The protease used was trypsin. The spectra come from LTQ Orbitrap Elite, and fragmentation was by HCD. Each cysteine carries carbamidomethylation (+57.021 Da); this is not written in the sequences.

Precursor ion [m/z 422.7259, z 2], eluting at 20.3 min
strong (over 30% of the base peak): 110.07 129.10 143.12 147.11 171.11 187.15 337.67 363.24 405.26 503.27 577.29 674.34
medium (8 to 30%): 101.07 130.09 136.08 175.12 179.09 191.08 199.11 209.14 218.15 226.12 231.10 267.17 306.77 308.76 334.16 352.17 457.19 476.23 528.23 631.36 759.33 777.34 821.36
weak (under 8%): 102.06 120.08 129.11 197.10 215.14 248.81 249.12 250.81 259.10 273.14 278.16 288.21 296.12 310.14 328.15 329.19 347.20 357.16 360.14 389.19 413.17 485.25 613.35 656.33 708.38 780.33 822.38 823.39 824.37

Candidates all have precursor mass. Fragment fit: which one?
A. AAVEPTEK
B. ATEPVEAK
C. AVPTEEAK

AVPTEEAK (C). b and y ions with a match: 1 for A, 3 for B and 8 for C.

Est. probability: 0.99
Peak identities: 147.11: y1, 218.15: y2, 347.20: y3, 476.23: y4, 577.29: y5, 674.34: y6, 337.67: y6++, 171.11: b2, 129.10: y1-H2O, 130.09: y1-NH3, 329.19: y3-H2O, 656.33: y6-H2O, 143.12: a2, 310.14: internal PTE-H2O, 328.15: internal PTE, 360.14: internal TEE, 457.19: internal PTEE, 528.23: internal PTEEA, 102.06: imm E